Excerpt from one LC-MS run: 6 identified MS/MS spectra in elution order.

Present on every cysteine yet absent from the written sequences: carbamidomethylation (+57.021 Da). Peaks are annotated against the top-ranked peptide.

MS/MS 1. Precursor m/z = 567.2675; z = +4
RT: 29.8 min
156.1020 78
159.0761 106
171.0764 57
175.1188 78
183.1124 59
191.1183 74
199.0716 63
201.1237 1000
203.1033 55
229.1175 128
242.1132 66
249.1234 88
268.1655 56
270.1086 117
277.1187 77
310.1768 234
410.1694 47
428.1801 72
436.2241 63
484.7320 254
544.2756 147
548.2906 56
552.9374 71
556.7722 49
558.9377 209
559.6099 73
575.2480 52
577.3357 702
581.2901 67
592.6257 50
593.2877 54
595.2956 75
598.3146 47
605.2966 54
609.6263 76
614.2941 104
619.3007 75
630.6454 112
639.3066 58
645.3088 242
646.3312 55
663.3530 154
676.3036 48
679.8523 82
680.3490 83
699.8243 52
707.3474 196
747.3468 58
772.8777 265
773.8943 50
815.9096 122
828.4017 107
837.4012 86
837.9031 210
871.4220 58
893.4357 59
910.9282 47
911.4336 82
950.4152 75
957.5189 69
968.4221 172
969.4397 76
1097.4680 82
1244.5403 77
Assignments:
310.1768 y2+
577.3357 y5+
957.5189 y8+
598.3146 y10++
679.8523 y11++
772.8777 y13++
837.4012 y14++
910.9282 y15++
159.0761 b2+
828.4017 y14-H2O++
270.1086 b3-H2O+
428.1801 b5-H2O+
575.2480 b6-H2O+
268.1655 int. PGI
680.3490 y11++ isotope
911.4336 y15++ isotope
Suggested sequence: GTESAFEGEYTHHKDPGIYK (confidence 0.90)
Monoisotopic mass: 2265.0338 Da
Observed mass: 2265.041 Da

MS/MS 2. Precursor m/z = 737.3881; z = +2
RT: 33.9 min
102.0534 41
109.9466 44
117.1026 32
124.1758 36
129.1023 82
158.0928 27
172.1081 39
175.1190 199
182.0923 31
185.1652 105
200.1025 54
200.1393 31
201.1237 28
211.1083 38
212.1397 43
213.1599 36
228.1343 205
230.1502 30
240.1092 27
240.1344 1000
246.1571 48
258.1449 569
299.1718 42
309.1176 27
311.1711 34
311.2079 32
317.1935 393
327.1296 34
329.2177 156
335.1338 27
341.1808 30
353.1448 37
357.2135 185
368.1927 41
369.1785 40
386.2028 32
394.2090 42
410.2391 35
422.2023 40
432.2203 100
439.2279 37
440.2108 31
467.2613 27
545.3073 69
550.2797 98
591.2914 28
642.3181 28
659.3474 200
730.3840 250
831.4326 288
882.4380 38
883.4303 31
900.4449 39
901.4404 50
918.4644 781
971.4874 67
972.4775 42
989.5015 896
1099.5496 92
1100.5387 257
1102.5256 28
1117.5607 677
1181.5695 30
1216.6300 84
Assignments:
175.1190 y1+
246.1571 y2+
317.1935 y3+
432.2203 y4+
545.3073 y5+
659.3474 y6+
730.3840 y7+
831.4326 y8+
918.4644 y9+
989.5015 y10+
1117.5607 y11+
1216.6300 y12+
258.1449 b3+
357.2135 b4+
158.0928 y1-NH3+
642.3181 y6-NH3+
901.4404 y9-NH3+
971.4874 y10-H2O+
972.4775 y10-NH3+
1099.5496 y11-H2O+
1100.5387 y11-NH3+
550.2797 y11-H2O++
240.1344 b3-H2O+
467.2613 b5-H2O+
230.1502 a3+
329.2177 a4+
172.1081 int. QA-CO
185.1652 int. LV-CO
200.1025 int. QA
200.1393 int. VQ-CO
201.1237 int. SL
213.1599 int. LV
228.1343 int. VQ
299.1718 int. VQA
386.2028 int. VQAS
Suggested sequence: GSLVQASTANLDAAR (confidence 0.99)
Monoisotopic mass: 1472.7583 Da
Observed mass: 1472.762 Da

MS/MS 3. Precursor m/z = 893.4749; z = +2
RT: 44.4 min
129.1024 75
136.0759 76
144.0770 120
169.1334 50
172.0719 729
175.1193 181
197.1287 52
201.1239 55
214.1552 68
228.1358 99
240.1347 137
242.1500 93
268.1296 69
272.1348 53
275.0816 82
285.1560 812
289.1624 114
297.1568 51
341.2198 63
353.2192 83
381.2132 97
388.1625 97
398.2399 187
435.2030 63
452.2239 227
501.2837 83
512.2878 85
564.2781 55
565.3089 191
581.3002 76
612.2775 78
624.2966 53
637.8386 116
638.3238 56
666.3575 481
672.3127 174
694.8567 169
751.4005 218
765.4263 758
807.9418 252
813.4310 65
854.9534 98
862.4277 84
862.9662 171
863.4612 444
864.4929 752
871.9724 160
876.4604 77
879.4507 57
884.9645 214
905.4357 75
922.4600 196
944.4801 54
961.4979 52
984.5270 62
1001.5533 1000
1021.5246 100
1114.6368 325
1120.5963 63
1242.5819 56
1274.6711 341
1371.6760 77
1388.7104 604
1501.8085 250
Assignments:
175.1193 y1+
961.4979 y8+
1274.6711 y11+
637.8386 y11++
1388.7104 y12+
694.8567 y12++
1501.8085 y13+
751.4005 y13++
807.9418 y14++
172.0719 b2+
285.1560 b3+
398.2399 b4+
512.2878 b5+
944.4801 y8-NH3+
1371.6760 y12-NH3+
268.1296 b3-NH3+
381.2132 b4-NH3+
624.2966 b6-NH3+
144.0770 a2+
884.9645 precursor-NH3++
228.1358 int. VGA
341.2198 int. LLN
Suggested sequence: NGLLNEALELMVGAWR (confidence 0.90)
Monoisotopic mass: 1784.9243 Da
Observed mass: 1784.935 Da

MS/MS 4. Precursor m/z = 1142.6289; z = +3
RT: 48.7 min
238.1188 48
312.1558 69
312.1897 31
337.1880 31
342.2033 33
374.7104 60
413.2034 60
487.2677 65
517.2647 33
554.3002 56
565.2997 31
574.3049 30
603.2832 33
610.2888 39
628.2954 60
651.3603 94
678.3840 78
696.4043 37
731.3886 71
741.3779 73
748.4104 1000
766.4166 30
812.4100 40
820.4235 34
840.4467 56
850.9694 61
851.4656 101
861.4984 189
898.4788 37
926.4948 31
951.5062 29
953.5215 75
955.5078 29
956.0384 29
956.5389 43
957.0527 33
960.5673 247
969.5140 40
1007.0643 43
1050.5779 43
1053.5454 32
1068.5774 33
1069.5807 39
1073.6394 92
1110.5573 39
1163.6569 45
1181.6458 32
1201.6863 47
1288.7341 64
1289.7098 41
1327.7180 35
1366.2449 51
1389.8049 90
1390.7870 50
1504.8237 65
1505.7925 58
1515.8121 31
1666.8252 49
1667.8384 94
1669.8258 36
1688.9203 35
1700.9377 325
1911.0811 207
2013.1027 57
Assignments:
554.3002 y4+
651.3603 y5+
748.4104 y6+
374.7104 y6++
861.4984 y7+
960.5673 y8+
1073.6394 y9+
1201.6863 y10+
1288.7341 y11+
1389.8049 y12+
1504.8237 y13+
1700.9377 y15+
850.9694 y15++
1911.0811 y17+
956.0384 y17++
342.2033 b3+
696.4043 b7+
1515.8121 b15+
731.3886 y6-NH3+
1505.7925 y28-NH3++
678.3840 b7-H2O+
312.1558 int. PVD
413.2034 int. PVDT
628.2954 int. PVDTSQ
851.4656 y15++ isotope
956.5389 y17++ isotope
Suggested sequence: DLLGPTVSLTQAAFTPIPVDTSQIVLPPHLER (confidence 0.90)
Monoisotopic mass: 3424.8606 Da
Observed mass: 3424.865 Da

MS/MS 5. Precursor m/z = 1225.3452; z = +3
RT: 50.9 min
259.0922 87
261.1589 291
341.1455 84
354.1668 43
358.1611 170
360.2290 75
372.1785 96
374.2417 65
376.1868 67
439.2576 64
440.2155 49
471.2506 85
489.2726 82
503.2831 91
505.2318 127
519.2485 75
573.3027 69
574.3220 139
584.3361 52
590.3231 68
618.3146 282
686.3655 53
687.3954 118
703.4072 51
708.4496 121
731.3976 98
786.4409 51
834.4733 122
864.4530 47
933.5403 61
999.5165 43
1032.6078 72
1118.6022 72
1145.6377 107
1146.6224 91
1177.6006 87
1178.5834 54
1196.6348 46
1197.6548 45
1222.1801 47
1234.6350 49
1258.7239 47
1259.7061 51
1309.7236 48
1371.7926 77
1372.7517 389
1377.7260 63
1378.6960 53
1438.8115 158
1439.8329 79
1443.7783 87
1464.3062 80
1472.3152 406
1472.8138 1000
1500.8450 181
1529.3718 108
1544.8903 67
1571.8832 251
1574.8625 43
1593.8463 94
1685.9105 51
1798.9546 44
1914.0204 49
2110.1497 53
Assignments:
374.2417 y3+
503.2831 y4+
574.3220 y5+
687.3954 y6+
834.4733 y7+
933.5403 y8+
1032.6078 y9+
1372.7517 y13+
1443.7783 y14+
1685.9105 y16+
1914.0204 y18+
1118.6022 y21++
1196.6348 y22++
1309.7236 y24++
1472.3152 y27++
261.1589 b2+
360.2290 b3+
489.2726 b4+
618.3146 b5+
731.3976 b6+
1438.8115 b12+
590.3231 a5+
703.4072 a6+
341.1455 int. PQD
354.1668 int. EEI-H2O
358.1611 int. VEE
372.1785 int. EEI
376.1868 int. FVE
439.2576 int. EIPV
440.2155 int. PGADV
505.2318 int. FVEE
1472.8138 y27++ isotope
Suggested sequence: LFVEEIPVEIIRPPQDILEAPGADVVFLAELNK (confidence 0.99)
Monoisotopic mass: 3673.0019 Da
Observed mass: 3673.014 Da

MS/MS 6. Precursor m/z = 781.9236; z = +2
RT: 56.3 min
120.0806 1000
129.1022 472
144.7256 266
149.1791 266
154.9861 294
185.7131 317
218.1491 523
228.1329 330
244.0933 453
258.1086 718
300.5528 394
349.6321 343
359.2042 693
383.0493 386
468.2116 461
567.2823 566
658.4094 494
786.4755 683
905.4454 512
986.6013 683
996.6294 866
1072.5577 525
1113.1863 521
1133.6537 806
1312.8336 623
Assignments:
218.1491 y2+
658.4094 y6+
786.4755 y7+
986.6013 y9+
1133.6537 y10+
258.1086 b3+
905.4454 b9+
129.1022 y1-H2O+
228.1329 int. VQ
120.0806 imm(F)
Suggested sequence: AGEATFTVQLDVLAK (confidence 0.90)
Monoisotopic mass: 1561.8352 Da
Observed mass: 1561.833 Da

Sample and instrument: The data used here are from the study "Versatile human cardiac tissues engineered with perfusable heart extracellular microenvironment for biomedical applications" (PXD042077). organism=Sus scrofa domesticus. The sample: material: decellularized heart extracellular matrix hydrogel. Digestion: trypsin. MS2 spectra: HCD, acquired on Q Exactive HF.